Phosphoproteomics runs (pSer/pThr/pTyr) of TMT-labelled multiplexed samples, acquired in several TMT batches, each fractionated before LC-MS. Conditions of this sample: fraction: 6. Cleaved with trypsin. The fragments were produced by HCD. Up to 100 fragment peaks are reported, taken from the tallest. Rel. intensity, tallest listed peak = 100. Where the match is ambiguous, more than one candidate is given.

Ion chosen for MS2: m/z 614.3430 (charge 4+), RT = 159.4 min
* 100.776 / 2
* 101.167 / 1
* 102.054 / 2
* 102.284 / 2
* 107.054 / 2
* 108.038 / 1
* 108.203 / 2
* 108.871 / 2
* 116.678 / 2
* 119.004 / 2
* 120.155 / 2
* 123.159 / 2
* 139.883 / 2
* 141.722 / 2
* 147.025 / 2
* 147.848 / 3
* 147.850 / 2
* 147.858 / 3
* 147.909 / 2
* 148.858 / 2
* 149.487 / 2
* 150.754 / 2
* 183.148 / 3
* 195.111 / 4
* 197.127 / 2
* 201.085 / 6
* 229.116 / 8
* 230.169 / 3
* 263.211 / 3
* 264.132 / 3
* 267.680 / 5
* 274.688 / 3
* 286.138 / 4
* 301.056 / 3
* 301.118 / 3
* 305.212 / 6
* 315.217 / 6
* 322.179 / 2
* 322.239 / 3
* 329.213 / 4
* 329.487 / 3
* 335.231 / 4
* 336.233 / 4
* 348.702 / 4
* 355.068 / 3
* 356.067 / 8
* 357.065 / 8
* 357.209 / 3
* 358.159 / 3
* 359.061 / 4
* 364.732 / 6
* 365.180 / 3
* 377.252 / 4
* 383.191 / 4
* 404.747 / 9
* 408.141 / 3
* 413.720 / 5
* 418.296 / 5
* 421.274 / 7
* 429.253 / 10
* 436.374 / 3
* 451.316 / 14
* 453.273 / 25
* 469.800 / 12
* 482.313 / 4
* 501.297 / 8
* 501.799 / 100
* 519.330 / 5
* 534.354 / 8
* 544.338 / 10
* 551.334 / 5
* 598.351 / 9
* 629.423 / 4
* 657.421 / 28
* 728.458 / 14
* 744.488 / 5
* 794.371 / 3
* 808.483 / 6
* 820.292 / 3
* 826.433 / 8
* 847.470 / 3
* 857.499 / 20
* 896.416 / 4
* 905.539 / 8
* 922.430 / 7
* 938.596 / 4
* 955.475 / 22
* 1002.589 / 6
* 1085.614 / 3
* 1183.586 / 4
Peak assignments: 451.316 [y1 +K[+304.2071]] | 598.351 [y2 +M[+15.9949]] | 808.483 [y4 +PI] | 404.747 [y4^2+] | 905.539 [y5 +P] | 453.273 [y5^2+] | 1002.589 [y6 +P] | 501.799 [y6^2+] | 551.334 [y7^2+ +V] | 418.296 [b1 +[+304.2071]-L] | 826.433 [b5] | 955.475 [b6 +E] | 1183.586 [b8 +ID] | 534.354 [y2-CH4SO] | 744.488 [y4-CH4SO] | 421.274 [y5-CH4SO^2+] | 938.596 [y6-CH4SO] | 469.800 [y6-CH4SO^2+] | 519.330 [y7-CH4SO^2+] | 544.338 [b3-H3PO4] | 657.421 [b4-H3PO4] | 728.458 [b5-H3PO4] | 857.499 [b6-H3PO4] | 1085.614 [b8-H3PO4] | 195.111 [internal-PP] | 197.127 [internal-VP] | 201.085 [internal-AE] | 229.116 [internal-ID] | 286.138 [internal-DLG] | 358.159 [internal-EID] | 102.054 [imm E] | 305.212 [cleaved tag]
Sequences that fit:
- [+304.2071]-LGS[+79.9663]IAEIDLGVPPPIM[+15.9949]K[+304.2071] (98%)
PTMs: a TMTpro tag on the N-terminus, phosphorylation on S3, oxidation on M16 and a TMTpro tag on K17; Molecular formula: C96[13C]14H187N20[15N]4O33PS; Error: -3.0 ppm; Intensity explained: 65%; Bonds covered: 10 of 16; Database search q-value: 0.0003